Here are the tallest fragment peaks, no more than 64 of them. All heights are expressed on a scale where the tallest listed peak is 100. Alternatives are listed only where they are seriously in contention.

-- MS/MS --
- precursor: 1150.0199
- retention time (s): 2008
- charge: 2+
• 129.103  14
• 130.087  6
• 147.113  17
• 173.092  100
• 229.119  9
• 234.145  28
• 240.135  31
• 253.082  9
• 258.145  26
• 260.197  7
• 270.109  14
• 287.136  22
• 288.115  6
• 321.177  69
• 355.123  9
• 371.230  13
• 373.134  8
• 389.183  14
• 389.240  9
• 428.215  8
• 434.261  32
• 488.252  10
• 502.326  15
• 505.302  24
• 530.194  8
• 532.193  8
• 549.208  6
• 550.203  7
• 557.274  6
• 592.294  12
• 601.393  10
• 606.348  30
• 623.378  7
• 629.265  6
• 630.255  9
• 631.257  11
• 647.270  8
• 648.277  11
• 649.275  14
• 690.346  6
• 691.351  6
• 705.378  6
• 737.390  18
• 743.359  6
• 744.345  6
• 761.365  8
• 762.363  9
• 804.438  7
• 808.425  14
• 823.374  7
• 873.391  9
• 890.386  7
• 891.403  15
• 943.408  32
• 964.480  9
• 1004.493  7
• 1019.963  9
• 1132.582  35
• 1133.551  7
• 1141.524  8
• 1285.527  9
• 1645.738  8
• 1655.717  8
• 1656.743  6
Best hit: FLGSDEEDKDSLQ[+0.9840]ELSTEQK (likely, 70%); alternatively another sequence or form (long shot, 30%)
Observed mass: 2298.025 Da
Annotation:
129.103 y1-H2O
130.087 y1-NH3
147.113 y1
258.145 y2-NH3
592.294 y5
649.275 b6
705.378 y6
761.365 y13^2
1019.963 y18^2
1141.524 precursor-NH3^2

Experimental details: Sample organism: Homo sapiens. Cleavage enzyme: trypsin. The measurements used Q Exactive HF as the mass spectrometer and HCD for fragmentation.